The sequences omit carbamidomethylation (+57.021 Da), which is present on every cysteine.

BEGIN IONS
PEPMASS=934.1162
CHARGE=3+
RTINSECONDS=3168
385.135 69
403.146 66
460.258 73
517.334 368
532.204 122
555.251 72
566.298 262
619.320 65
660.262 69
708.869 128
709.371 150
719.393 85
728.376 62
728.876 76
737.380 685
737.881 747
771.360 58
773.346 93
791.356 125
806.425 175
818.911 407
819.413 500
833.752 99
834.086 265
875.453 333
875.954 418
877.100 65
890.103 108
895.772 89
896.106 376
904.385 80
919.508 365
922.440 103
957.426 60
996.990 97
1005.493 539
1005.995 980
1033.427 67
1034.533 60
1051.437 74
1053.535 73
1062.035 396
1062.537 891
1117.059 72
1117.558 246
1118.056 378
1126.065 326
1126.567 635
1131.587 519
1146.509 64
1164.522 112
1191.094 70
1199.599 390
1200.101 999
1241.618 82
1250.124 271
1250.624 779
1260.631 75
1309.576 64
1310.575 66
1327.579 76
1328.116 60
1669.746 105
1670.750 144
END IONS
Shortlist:
1. DGETFQLMELYGREPDLSSDIKEK (confidence 99%)
Mods: none
Chemical formula: C121H190N30O44S
Calculated mass: 2799.3273 Da
Share of listed intensity explained: 93%
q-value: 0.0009
Observed mass: 2799.327 Da
Fragment ions: 517.334: y4, 719.393: y6, 806.425: y7, 919.508: y8, 460.258: y8^2+, 1034.533: y9, 1131.587: y10, 566.298: y10^2+, 1260.631: y11, 708.869: y12^2+, 737.380: y13^2+, 818.911: y14^2+, 875.453: y15^2+, 1005.493: y17^2+, 1062.035: y18^2+, 1126.065: y19^2+, 1199.599: y20^2+, 1250.124: y21^2+, 833.752: y21^3+, 895.772: y23^3+, 403.146: b4, 791.356: b7, 1051.437: b9, 1164.522: b10, 1327.579: b11, 1669.746: b14, 728.376: y13-H2O^2+, 996.990: y17-NH3^2+, 1117.059: y19-H2O^2+, 1117.558: y19-NH3^2+, 1191.094: y20-NH3^2+, 1241.618: y21-NH3^2+, 385.135: b4-H2O, 532.204: b5-H2O, 660.262: b6-H2O, 773.346: b7-H2O, 904.385: b8-H2O, 1033.427: b9-H2O, 1146.509: b10-H2O, 1309.576: b11-H2O, 709.371: y12^2+ isotope, 728.876: y13-H2O^2+ isotope, 737.881: y13^2+ isotope, 819.413: y14^2+ isotope, 834.086: y21^3+ isotope, 875.954: y15^2+ isotope, 1005.995: y17^2+ isotope, 1062.537: y18^2+ isotope, 1118.056: y19-NH3^2+ isotope, 1126.567: y19^2+ isotope, 1200.101: y20^2+ isotope, 1250.624: y21^2+ isotope, 1310.575: b11-H2O isotope, 1670.750: b14 isotope

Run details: Origin (species): Mus musculus. Recorded for this sample: genotype: humanized sickle cell disease (Townes); material: urinary exosomes. The protein sample was treated with trypsin for digestion. Mass spectrometer: LTQ Orbitrap. Fragmentation method: CID.